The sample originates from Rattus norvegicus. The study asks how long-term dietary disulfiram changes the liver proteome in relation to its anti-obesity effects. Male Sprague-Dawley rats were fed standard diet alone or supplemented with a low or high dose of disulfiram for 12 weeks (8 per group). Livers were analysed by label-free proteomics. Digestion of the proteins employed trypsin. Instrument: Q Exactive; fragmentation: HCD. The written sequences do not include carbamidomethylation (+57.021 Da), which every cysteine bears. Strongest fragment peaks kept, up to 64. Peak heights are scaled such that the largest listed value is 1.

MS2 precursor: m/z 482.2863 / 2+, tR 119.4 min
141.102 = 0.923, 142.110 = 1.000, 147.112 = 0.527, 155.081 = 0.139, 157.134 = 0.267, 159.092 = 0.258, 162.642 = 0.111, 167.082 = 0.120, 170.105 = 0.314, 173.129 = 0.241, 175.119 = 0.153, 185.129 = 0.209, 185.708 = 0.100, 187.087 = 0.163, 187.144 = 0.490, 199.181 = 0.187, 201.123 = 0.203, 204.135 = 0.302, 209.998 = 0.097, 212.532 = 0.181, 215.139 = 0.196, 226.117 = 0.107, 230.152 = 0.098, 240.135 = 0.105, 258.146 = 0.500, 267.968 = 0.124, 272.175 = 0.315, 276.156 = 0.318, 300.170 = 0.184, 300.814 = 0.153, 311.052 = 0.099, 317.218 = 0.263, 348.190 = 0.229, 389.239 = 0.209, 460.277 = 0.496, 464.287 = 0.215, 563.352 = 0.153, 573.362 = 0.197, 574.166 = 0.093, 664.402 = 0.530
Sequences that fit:
- LWTVFLGK (confident)
Calculated mass: 962.5589 Da
Error: -0.9 ppm
Intensity explained: 28%
Bond coverage: 6 of 7
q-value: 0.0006
Observed mass: 962.558 Da
Order not shown by the fragments: L1-W2
Peak identities: 147.112 = y1 | 204.135 = y2 | 317.218 = y3 | 464.287 = y4 | 563.352 = y5 | 664.402 = y6 | 300.170 = b2 | 272.175 = a2 | 348.190 = int TVF | 159.092 = Imm-W